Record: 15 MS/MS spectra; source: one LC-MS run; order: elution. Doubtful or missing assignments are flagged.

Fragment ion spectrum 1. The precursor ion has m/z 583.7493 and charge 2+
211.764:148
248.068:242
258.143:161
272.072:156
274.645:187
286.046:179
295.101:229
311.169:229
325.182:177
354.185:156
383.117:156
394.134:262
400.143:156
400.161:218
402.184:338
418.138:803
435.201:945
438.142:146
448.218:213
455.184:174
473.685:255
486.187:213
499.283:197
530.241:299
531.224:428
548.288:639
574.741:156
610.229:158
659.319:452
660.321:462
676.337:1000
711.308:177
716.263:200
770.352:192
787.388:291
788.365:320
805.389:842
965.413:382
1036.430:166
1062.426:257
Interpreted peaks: 435.201 [y3 +C[Carbamidomethyl]QK] | 548.288 [y4 +L] | 274.645 [y4(2+)] | 676.337 [y5 +Q] | 805.389 [y6 +E] | 965.413 [y7 +C[Carbamidomethyl]] | 258.143 [y2-NH3] | 659.319 [y5-NH3] | 787.388 [y6-H2O] | 788.365 [y6-NH3] | 574.741 [p-H2O(2+)] | 248.068 [int. SC[Carbamidomethyl]] | 418.138 [int. C[Carbamidomethyl]EQ] | 530.241 [int. QLC[Carbamidomethyl]Q] | 531.224 [int. C[Carbamidomethyl]EQL]
Top candidate: NSC[Carbamidomethyl]EQLC[Carbamidomethyl]QK (prob. 0.99)
Formula: C44H75N15O18S2 | Monoisotopic mass: 1165.4856 Da | Precursor error: -1.3 ppm | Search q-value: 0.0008

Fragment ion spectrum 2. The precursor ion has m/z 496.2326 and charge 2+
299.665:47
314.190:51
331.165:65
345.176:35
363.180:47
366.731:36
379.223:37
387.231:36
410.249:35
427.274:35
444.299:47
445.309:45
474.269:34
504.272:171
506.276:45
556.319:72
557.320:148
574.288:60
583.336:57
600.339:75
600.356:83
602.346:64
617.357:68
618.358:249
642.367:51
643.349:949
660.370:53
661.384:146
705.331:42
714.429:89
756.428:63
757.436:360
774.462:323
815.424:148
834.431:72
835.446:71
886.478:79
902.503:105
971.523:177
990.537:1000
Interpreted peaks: 574.288 [y5] | 705.331 [y6 +M]
Top candidate: QGTMGDNLR (prob. 0.55)

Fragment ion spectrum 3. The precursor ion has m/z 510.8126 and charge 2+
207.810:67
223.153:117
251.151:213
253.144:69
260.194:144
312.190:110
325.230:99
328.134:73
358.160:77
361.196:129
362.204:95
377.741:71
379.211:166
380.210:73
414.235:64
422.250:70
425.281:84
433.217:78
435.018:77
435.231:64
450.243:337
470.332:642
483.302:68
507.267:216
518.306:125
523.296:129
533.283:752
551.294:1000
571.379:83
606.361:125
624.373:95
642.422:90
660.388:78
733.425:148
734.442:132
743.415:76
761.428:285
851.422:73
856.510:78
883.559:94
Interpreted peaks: 260.194 [y2 +LK] | 470.332 [y4 +PL] | 571.379 [y5 +T] | 450.243 [b4] | 551.294 [b5 +T] | 761.428 [b7 +PL] | 433.217 [b4-NH3] | 533.283 [b5-H2O] | 743.415 [b7-H2O] | 856.510 [b8-H2O] | 422.250 [a4] | 523.296 [a5] | 223.153 [int. HI-CO] | 251.151 [int. HI] | 312.190 [int. ITP]
Top candidate: QAHITPLLK (prob. 0.35)

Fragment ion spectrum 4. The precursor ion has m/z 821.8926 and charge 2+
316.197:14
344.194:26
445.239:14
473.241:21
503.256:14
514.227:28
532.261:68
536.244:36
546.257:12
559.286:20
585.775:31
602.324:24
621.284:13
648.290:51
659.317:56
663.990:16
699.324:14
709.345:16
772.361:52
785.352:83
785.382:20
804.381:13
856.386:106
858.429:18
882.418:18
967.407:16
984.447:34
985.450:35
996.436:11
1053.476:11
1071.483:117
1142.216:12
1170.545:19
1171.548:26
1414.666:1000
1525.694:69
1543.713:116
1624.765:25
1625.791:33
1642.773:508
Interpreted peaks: no ion series assigned
Top candidate: none found

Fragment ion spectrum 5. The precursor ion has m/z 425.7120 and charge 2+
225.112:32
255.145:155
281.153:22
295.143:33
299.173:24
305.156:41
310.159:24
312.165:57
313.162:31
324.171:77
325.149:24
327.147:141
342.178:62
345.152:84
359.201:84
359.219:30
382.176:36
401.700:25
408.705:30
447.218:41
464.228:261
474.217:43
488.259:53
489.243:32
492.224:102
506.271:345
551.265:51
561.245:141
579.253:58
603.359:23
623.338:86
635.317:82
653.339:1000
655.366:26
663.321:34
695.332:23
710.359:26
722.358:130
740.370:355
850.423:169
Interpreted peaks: no ion series assigned
Top candidate: unidentified

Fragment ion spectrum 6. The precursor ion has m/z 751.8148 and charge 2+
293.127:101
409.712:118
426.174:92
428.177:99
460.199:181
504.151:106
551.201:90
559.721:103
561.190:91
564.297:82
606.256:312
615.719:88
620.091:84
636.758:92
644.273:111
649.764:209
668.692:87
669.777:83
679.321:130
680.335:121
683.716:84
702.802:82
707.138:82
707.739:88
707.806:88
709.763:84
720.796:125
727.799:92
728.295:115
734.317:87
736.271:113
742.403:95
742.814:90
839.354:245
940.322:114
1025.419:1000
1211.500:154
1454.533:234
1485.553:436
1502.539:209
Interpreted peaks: 564.297 [y6] | 679.321 [y7 +D] | 839.354 [y8 +C[Carbamidomethyl]] | 1025.419 [y10 +GE] | 1211.500 [y11 +W] | 606.256 [y11(2+)] | 649.764 [y12(2+) +S] | 669.777 [y13-NH3(2+)] | 460.199 [b4-H2O] | 742.814 [p-H2O(2+)]
Top candidate: FGSWGEC[Carbamidomethyl]DTATGSK (prob. 0.90)
Formula: C63H91N17O24S | Monoisotopic mass: 1501.6144 Da | Precursor error: +0.5 ppm | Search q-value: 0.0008

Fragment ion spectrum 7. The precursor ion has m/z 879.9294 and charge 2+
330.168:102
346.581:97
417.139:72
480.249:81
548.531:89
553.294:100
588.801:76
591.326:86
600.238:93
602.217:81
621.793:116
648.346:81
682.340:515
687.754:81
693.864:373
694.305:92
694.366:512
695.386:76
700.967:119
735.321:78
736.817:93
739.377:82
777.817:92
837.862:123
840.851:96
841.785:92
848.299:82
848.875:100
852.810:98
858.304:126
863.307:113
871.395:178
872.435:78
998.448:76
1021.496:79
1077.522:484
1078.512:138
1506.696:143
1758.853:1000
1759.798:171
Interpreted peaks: 1077.522 [y11] | 588.801 [y12(2+) +V] | 693.864 [y14(2+) +PL] | 682.340 [b7] | 739.377 [b8 +G] | 1758.853 [p] | 694.366 [y14(2+) iso1]
Top candidate: GEGEPLVGAETTDVSAAR (prob. 0.60)

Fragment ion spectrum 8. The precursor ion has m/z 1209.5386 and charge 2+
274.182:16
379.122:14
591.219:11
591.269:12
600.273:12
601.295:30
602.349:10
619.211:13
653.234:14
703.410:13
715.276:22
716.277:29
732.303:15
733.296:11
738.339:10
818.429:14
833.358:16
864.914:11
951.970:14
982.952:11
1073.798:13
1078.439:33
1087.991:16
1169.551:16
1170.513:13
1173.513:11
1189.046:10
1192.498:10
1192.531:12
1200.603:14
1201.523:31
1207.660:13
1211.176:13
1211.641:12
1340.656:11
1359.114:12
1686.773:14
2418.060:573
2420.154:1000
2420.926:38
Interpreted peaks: 274.182 [y2 +VR] | 601.295 [y5 +PDD] | 1078.439 [y9] | 1686.773 [y16] | 1087.991 [y20(2+)] | 619.211 [b5] | 732.303 [b6 +L] | 1170.513 [b11] | 1173.513 [y10-H2O] | 715.276 [b6-NH3] | 591.219 [a5] | 2418.060 [p]
Top candidate: ENNTC[Carbamidomethyl]LPGNAVGLTC[Carbamidomethyl]SEPDDVR (prob. 0.90)
Formula: C96H156N30O39S2 | Monoisotopic mass: 2417.0587 Da | Precursor error: +1.6 ppm | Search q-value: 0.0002

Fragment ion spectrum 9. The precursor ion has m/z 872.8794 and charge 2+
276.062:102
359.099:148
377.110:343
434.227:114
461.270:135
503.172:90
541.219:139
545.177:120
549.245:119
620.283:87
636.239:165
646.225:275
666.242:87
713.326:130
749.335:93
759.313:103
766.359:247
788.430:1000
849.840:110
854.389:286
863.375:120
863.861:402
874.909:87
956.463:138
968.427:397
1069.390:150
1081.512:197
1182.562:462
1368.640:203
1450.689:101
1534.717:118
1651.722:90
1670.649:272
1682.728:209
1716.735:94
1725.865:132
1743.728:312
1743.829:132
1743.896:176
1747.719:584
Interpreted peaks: 434.227 [y4] | 549.245 [y5 +D] | 620.283 [y6 +A] | 854.389 [y8 +SF] | 968.427 [y9 +N] | 1081.512 [y10 +I] | 1182.562 [y11 +T] | 1368.640 [y12 +W] | 276.062 [b2 +C[Carbamidomethyl]D] | 377.110 [b3 +T] | 749.335 [y7-H2O] | 359.099 [b3-H2O] | 545.177 [b4-H2O] | 646.225 [b5-H2O] | 759.313 [b6-H2O] | 863.861 [p-H2O(2+)]
Top candidate: C[Carbamidomethyl]DTWTINSFADGETK (prob. 0.99)
Formula: C74H109N19O28S | Monoisotopic mass: 1743.7410 Da | Precursor error: +1.9 ppm | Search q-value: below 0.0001

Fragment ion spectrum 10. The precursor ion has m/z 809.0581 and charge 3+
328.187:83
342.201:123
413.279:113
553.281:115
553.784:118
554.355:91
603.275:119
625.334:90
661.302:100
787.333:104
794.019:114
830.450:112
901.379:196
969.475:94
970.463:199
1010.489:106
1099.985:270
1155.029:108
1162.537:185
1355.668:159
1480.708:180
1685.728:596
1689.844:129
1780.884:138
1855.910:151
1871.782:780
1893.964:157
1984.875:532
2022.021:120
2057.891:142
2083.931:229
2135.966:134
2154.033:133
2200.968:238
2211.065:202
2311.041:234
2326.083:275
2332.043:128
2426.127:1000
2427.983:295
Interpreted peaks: no ion series assigned
Top candidate: no peptide assigned

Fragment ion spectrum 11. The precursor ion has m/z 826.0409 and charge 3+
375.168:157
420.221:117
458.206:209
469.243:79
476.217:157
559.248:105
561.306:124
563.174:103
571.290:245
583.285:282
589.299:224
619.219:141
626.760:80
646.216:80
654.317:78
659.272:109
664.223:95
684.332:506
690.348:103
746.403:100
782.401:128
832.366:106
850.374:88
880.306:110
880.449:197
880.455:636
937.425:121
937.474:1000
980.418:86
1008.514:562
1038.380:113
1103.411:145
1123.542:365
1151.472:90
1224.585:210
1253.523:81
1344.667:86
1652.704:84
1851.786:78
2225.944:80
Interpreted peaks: 420.221 [y3 +SWK] | 583.285 [y4 +Y] | 684.332 [y5 +T] | 880.455 [y7 +PV] | 937.474 [y8 +G] | 469.243 [y8(2+)] | 1008.514 [y9 +A] | 1123.542 [y10 +D] | 1224.585 [y11 +T] | 375.168 [b3 +TIC[Carbamidomethyl]] | 476.217 [b4 +T] | 589.299 [b5 +L] | 690.348 [b6 +T] | 850.374 [b7 +C[Carbamidomethyl]] | 1151.472 [b10 +EGD] | 654.317 [y12-H2O(2+)] | 458.206 [b4-H2O] | 571.290 [b5-H2O] | 832.366 [b7-H2O] | 561.306 [a5]
Top candidate: TIC[Carbamidomethyl]TLTC[Carbamidomethyl]EGDTTDAGPVTYSWK (prob. 0.99)
Formula: C105H162N26O39S2 | Monoisotopic mass: 2475.0934 Da | Precursor error: +3.0 ppm | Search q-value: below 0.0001

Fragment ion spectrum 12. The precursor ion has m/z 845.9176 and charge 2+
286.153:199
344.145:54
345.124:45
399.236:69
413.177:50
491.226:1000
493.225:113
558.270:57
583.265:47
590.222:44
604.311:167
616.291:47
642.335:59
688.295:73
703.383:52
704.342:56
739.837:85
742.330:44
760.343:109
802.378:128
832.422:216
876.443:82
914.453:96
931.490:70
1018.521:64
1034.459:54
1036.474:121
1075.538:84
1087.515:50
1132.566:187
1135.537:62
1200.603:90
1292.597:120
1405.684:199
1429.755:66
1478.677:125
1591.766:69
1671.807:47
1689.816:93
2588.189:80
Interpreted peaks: 491.226 [y4] | 604.311 [y5 +I] | 703.383 [y6 +V] | 832.422 [y7 +E] | 931.490 [y8 +V] | 1018.521 [y9 +S] | 1075.538 [y10 +G] | 1132.566 [y11 +G] | 1292.597 [y12 +C[Carbamidomethyl]] | 1405.684 [y13 +L] | 1591.766 [y14 +W] | 286.153 [b2 +VW] | 399.236 [b3 +L] | 616.291 [b5 +C[Carbamidomethyl]G] | 760.343 [b7 +GS] | 1087.515 [b10 +VEV] | 1200.603 [b11 +I] | 914.453 [y8-NH3] | 558.270 [y11-NH3(2+)] | 742.330 [b7-H2O] | 345.124 [int. PC[Carbamidomethyl]S]
Top candidate: VWLC[Carbamidomethyl]GGSVEVIPC[Carbamidomethyl]SK (prob. 0.99)
Formula: C74H119N19O22S2 | Monoisotopic mass: 1689.8218 Da | Precursor error: -0.7 ppm | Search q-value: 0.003

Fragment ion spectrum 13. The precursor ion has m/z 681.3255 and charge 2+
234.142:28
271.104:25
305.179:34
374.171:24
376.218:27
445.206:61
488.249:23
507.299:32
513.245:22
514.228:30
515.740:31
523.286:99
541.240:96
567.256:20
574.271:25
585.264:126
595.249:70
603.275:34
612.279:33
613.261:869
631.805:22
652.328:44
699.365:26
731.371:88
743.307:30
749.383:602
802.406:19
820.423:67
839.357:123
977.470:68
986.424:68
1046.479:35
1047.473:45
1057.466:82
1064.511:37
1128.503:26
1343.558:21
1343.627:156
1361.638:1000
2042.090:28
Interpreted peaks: no ion series assigned
Top candidate: unknown

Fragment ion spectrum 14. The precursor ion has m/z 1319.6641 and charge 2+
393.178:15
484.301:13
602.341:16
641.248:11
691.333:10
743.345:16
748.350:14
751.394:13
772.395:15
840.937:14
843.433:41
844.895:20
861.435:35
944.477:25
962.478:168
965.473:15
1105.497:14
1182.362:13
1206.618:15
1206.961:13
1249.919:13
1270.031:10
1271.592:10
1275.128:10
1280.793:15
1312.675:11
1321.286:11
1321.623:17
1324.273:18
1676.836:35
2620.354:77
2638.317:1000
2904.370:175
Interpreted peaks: 751.394 [y7] | 1676.836 [y16] | 748.350 [b7] | 861.435 [b8 +L] | 962.478 [b9 +T] | 843.433 [b8-H2O] | 944.477 [b9-H2O] | 2638.317 [p]
Top candidate: VEATVM[Oxidation]TLTPPSFPDTALSVSTTTR (prob. 0.60)

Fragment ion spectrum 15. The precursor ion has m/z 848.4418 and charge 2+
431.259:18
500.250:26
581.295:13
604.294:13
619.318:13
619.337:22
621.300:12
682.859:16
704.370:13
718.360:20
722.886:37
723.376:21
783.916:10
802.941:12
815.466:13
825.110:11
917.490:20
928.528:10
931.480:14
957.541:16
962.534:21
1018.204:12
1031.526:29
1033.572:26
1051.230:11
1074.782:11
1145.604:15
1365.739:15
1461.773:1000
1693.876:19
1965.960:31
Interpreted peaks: 431.259 [y4] | 815.466 [y8] | 962.534 [y9 +F] | 1033.572 [y10 +A] | 682.859 [y13(2+) +PSF] | 1461.773 [y14 +P] | 722.886 [y14-NH3(2+)] | 500.250 [int. PPSFA] | 621.300 [int. PSFAFA]
Top candidate: SFPPSFAFAVVDINGK (prob. 0.90)
Formula: C81H118N18O22 | Monoisotopic mass: 1694.8668 Da | Precursor error: +1.3 ppm | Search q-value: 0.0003

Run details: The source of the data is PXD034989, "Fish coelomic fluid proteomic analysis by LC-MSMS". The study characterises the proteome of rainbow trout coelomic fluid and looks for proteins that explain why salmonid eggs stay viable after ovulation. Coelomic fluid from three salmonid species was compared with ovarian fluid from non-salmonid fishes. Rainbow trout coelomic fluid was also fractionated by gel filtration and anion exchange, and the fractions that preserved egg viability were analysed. Digest: trypsin. MS instrument: timsTOF Pro.